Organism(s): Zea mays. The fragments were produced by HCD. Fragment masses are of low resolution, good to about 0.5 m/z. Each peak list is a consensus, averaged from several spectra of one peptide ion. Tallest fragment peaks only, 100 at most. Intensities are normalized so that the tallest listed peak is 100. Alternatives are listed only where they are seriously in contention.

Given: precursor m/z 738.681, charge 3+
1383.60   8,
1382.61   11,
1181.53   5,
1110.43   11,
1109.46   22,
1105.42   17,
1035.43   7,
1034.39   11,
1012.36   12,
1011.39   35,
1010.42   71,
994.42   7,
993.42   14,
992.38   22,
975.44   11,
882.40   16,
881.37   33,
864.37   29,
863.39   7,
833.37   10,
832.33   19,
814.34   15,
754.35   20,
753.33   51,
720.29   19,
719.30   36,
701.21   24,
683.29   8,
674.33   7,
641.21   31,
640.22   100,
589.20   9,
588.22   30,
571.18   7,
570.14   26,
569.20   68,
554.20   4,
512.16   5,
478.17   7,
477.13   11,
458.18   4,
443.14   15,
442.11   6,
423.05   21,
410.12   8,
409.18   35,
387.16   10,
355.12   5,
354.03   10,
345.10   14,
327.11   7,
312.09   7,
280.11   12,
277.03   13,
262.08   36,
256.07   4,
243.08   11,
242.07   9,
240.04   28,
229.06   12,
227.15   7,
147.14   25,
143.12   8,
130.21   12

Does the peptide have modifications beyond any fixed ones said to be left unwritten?
Yes. Modification entry: carbamidomethylation on C16.

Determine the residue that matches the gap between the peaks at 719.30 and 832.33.
The peaks are 113.03 apart, matching leucine or isoleucine (L/I) with residue mass 113.08.

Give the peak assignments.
[(147.14, "y1"), (262.08, "y2"), (277.03, "b2"), (409.18, "y3"), (410.12, "y3 isotope"), (477.13, "b4"), (569.20, "y4"), (570.14, "y4 isotope"), (588.22, "b5-H2O"), (589.20, "b5-H2O isotope"), (640.22, "y5"), (641.21, "y5 isotope"), (701.21, "b6-H2O"), (719.30, "b6"), (720.29, "b6 isotope"), (753.33, "y6"), (754.35, "y6 isotope"), (814.34, "b7-H2O or b15-H2O^2+"), (832.33, "b7"), (833.37, "b7 isotope"), (863.39, "y7-H2O"), (864.37, "y7-NH3"), (881.37, "y7"), (882.40, "y7 isotope"), (992.38, "y8-H2O"), (1010.42, "y8"), (1011.39, "y8 isotope"), (1034.39, "b9 or b18^2+"), (1105.42, "b10"), (1109.46, "y9"), (1110.43, "y9 isotope"), (1382.61, "y12"), (1383.60, "y12 isotope")]

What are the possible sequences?
EFAEELLSDAVEQLAC[Carbamidomethyl]FDK
Confidence: 0.99
Could also be: -